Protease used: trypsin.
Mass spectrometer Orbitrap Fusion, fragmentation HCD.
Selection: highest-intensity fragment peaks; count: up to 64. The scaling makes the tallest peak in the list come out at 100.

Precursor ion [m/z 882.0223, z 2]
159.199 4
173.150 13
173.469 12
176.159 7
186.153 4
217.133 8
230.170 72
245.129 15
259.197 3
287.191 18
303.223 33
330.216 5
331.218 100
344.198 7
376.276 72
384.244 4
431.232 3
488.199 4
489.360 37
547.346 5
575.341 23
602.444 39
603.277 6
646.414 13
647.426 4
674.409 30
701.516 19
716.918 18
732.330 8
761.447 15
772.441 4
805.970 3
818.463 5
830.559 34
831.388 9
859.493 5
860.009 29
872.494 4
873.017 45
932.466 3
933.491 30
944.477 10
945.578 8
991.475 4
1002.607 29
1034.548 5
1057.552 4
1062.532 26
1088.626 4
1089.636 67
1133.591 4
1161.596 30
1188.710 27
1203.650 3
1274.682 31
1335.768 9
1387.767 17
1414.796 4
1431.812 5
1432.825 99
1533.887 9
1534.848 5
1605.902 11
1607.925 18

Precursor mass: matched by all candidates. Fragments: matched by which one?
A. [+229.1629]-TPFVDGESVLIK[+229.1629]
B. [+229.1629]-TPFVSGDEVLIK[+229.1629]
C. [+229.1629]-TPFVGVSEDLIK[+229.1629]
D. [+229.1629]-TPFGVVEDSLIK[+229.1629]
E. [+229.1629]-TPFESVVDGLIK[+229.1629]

Option B: [+229.1629]-TPFVSGDEVLIK[+229.1629]. b and y ions with a match: 16 for A, 22 for B, 14 for C, 12 for D and 12 for E.

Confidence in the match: almost certain
Peak labels: 376.276 -> y1+, 489.360 -> y2+, 602.444 -> y3+, 701.516 -> y4+, 830.559 -> y5+, 945.578 -> y6+, 1002.607 -> y7+, 1089.636 -> y8+, 1188.710 -> y9+, 1335.768 -> y10+, 1432.825 -> y11+, 716.918 -> y11++, 331.218 -> b1+, 575.341 -> b3+, 674.409 -> b4+, 761.447 -> b5+, 818.463 -> b6+, 933.491 -> b7+, 1062.532 -> b8+, 1161.596 -> b9+, 1274.682 -> b10+, 1387.767 -> b11+, 303.223 -> a1+, 547.346 -> a3+, 646.414 -> a4+, 873.017 -> parent-H2O++, 217.133 -> internal PF-CO, 245.129 -> internal PF, 344.198 -> internal PFV, 431.232 -> internal PFVS, 603.277 -> internal PFVSGD, 230.170 -> tag ion